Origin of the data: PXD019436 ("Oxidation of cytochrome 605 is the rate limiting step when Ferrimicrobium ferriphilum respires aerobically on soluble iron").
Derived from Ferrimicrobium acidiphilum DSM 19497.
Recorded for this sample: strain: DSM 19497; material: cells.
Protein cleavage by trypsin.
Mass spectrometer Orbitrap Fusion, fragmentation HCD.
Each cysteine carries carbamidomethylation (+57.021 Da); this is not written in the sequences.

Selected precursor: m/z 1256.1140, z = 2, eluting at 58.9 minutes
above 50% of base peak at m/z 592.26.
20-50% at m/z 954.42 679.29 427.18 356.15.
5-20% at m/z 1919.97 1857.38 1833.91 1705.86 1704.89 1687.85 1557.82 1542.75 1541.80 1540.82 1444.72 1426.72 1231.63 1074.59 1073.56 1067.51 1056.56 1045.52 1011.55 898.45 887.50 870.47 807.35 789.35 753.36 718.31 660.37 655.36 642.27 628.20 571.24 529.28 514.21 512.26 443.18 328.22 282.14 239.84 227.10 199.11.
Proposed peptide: TLNAFLGGLWQDGALFGASPEEAF - 90%
Formula: C117H167N27O35
Theoretical neutral mass: 2510.2118 Da
Error: +0.7 ppm
Explained intensity: 69%
Cleavages seen: 8 of 23
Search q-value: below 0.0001
Protein match: Phage tail sheath protein (FEAC_28460, A0A0D8FR14)
Protein positions: 452-475
Taxon: Ferrimicrobium acidiphilum
Residues the ladder does not order: T1-L6, G7-L9, Q11-A14, G17-A18, P20-F24
Peak identities: int PE-CO 199.11, int PE 227.10, int PEE 356.15, int PEEA 427.18, int SPEE 443.18, b5-H2O 529.28, y5 592.26, b6 660.37, y6 679.29, y8-H2O 789.35, y8 807.35, b9-NH3 870.47, b9 887.50, y9 954.42, b10-NH3 1056.56, y10 1067.51, b10 1073.56, b14-H2O 1426.72, b14 1444.72, b15 1557.82, b16-NH3 1687.85, b16 1704.89, b19 1919.97